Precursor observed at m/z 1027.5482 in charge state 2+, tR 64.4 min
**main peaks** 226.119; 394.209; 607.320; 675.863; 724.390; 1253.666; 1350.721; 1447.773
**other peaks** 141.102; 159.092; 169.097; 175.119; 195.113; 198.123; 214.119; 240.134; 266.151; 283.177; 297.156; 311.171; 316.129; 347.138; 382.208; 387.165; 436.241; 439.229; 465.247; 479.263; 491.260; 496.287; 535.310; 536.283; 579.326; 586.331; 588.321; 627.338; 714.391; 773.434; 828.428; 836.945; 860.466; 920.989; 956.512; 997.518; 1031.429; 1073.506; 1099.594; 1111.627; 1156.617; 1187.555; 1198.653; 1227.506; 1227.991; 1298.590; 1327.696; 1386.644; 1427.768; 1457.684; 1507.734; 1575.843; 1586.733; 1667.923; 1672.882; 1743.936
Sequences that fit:
* AAAPAPQPPPGPAASPGSLLMR, very strong
Precursor mass error: +1.9 ppm
Explained intensity: 79%
Bonds covered: 13 of 21
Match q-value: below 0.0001
Species: Mus musculus
Precursor neutral mass: 2053.082 Da
Fragment assignments: y1 +R 175.119; y7 773.434; y8 +S 860.466; y11 +PAA 1099.594; y12 +G 1156.617; y13 +P 1253.666; y13 2+ 627.338; y14 +P 1350.721; y14 2+ 675.863; y15 +P 1447.773; y15 2+ 724.390; y16 +Q 1575.843; y17 +P 1672.882; y17 2+ 836.945; y18 +A 1743.936; y19 2+ +P 920.989; y20 2+ +A 956.512; b3 +AAA 214.119; b4 +P 311.171; b5 +A 382.208; b6 +P 479.263; b7 +Q 607.320; y17-NH3 2+ 828.428; a4 283.177; a7 579.326; AP-CO internal 141.102; AP internal 169.097; PP internal 195.113; PQ-CO internal 198.123; PQ internal 226.119; AAP internal 240.134; PAP internal 266.151; APQ internal 297.156; PAPQ internal 394.209; PAPQP internal 491.260

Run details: Sampled organism(s): Mus musculus. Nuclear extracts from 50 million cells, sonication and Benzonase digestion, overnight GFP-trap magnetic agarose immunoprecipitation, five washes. The protease used was trypsin. The instrument in this experiment was Q Exactive HF-X; ions were fragmented by HCD.